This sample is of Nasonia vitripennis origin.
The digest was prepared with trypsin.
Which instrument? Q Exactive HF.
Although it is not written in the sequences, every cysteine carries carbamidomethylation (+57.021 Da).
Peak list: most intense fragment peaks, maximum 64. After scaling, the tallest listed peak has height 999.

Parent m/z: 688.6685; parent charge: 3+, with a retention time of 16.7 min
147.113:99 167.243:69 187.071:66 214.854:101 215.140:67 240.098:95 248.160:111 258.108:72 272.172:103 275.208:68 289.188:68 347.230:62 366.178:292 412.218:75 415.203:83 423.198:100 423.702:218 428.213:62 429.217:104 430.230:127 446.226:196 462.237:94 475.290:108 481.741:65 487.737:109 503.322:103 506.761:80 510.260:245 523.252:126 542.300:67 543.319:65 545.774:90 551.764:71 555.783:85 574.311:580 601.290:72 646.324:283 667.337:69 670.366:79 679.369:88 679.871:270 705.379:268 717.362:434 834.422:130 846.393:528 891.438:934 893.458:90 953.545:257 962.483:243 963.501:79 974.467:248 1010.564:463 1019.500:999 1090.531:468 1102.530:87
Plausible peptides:
1) KQM[+15.9949]LEAEQAGAGESDEVKK (0.99)
Calculated monoisotopic mass: 2062.9841 Da
Error: -0.2 ppm
Matched intensity: 63%
Cleavages seen: 12 of 18
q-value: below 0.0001
Stretches of unproven order: K1-E5, S14-D15, E16-V17
Peak annotations: {"y1": 147.113, "int GE": 187.071, "int EQ-18": 240.098, "int EQ": 258.108, "y2": 275.208, "b7^2": 423.702, "y8^2": 446.226, "y9^2": 481.741, "b8^2": 487.737, "y4": 503.322, "y10^2": 510.260, "b9^2": 523.252, "y11^2": 545.774, "b10^2": 551.764, "y12-17^2": 601.290, "b5": 646.324, "p-64^3": 667.337, "y6": 705.379, "b6": 717.362, "y7": 834.422, "b7": 846.393, "y8": 891.438, "y9": 962.483, "b8": 974.467, "y10": 1019.500, "y11": 1090.531, "b10": 1102.530}